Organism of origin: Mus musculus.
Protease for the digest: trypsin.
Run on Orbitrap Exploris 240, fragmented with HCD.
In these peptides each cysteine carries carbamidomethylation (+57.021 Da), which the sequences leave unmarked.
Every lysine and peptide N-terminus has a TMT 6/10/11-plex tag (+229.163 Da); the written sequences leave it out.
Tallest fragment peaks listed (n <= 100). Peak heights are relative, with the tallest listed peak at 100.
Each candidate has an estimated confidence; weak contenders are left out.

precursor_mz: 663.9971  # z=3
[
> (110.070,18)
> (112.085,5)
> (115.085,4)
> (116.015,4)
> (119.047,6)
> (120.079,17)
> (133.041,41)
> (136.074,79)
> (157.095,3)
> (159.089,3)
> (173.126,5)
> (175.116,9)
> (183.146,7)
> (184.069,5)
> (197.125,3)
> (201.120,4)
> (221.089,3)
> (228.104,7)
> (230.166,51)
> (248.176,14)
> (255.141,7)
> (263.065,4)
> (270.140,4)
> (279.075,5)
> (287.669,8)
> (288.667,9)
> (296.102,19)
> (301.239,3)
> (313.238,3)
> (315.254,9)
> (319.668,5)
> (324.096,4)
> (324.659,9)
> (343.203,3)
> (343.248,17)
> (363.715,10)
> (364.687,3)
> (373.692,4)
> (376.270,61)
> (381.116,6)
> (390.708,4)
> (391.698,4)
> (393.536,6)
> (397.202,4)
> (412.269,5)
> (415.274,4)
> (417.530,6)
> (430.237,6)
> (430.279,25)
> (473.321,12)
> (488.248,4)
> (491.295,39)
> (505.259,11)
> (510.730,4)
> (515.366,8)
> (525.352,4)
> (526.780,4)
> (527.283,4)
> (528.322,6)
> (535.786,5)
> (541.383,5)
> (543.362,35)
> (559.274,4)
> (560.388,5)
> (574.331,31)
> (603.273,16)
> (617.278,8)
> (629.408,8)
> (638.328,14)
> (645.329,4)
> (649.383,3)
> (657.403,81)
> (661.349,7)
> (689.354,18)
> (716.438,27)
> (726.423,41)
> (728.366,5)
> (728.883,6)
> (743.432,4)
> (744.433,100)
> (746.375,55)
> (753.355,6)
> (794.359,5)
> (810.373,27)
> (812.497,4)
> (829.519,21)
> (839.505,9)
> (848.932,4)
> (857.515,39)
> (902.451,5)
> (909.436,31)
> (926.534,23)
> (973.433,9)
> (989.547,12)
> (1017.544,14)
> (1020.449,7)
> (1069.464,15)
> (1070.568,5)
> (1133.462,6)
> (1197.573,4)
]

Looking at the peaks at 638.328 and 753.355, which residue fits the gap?
Spacing 115.027 -> aspartate (D), residue mass 115.027.

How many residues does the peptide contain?
Number of residues: 13.

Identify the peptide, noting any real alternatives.
ISLNSLCYGDM(+15.99)DK
How sure: secure
Other contenders: none

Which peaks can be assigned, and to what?
mz,ion
376.27,y1
491.30,y2
638.33,y3
319.67,y3^2+
753.36,y4
810.37,y5
973.43,y6
1133.46,y7
343.25,b1
430.28,b2
543.36,b3
657.40,b4
744.43,b5
857.52,b6
1017.54,b7
574.33,y3-CH4SO
287.67,y3-CH4SO^2+
689.35,y4-CH4SO
746.38,y5-CH4SO
909.44,y6-CH4SO
1069.46,y7-CH4SO
412.27,b2-H2O
525.35,b3-H2O
726.42,b5-H2O
839.51,b6-H2O
315.25,a1
515.37,a3
629.41,a4
716.44,a5
829.52,a6
989.55,a7
173.13,SL-CO internal
201.12,SL internal
221.09,YG internal
263.07,DM(+15.99) internal
296.10,CY-CO internal
324.10,CY internal
381.12,CYG internal
133.04,immonium C(cam)
136.07,immonium Y
230.17,intact tag

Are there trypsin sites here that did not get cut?
None.

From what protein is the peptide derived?
Copine-3 (Cpne3, Q8BT60), residues 196 to 208.

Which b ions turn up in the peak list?
b1, b2, b3, b4, b5, b6 and b7.

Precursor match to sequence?
m/z calculated: 664.0057. Resulting error: -13.0 ppm.